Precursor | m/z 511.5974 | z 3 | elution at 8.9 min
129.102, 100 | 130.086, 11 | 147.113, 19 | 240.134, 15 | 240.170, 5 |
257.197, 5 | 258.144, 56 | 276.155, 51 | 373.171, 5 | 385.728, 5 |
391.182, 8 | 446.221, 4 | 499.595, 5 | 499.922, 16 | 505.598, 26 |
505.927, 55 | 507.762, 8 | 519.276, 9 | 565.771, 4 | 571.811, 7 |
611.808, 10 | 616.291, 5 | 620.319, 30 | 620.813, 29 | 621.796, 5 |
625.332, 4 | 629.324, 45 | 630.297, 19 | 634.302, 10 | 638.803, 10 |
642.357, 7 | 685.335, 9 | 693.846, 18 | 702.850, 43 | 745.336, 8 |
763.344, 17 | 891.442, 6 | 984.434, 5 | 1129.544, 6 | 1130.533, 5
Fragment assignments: y1 +K at 147.11, y2 +E at 276.16, y3 +D at 391.18, y4 +K at 519.28, y5 +D at 634.30, y6 +E at 763.34, y7 +K at 891.44, y7++ at 446.22, y10++ +QQE at 638.80, y11++ +K at 702.85, b2 +KK at 257.20, b2++ at 129.10, b5 +QQE at 642.36, b6++ +K at 385.73, b8++ +ED at 507.76, b9++ +K at 571.81, b10++ +D at 629.32, b11++ +E at 693.85, y1-NH3 at 130.09, y2-H2O at 258.14, y3-H2O at 373.17, y5-H2O at 616.29, y6-H2O at 745.34, y9-H2O at 1130.53, y9-H2O++ at 565.77, b2-NH3 at 240.17, b5-NH3 at 625.33, b10-H2O++ at 620.32, b10-NH3++ at 620.81, b11-NH3++ at 685.34, p-H2O+++ at 505.60, p-NH3+++ at 505.93
Match: KKQQEKEDKDEK (probable)
PTMs: none
Formula: C63H109N19O25
Theoretical neutral mass: 1531.7842 Da
Precursor mass error: -9.0 ppm
From protein: Proteasome activator complex subunit 1 (PSME1, Q06323)
Position in protein: 78-89

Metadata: Sample origin: Homo sapiens. Sample details: material: cell line; strain: PEO4. The digest was prepared with trypsin. Peptide fragmentation: HCD.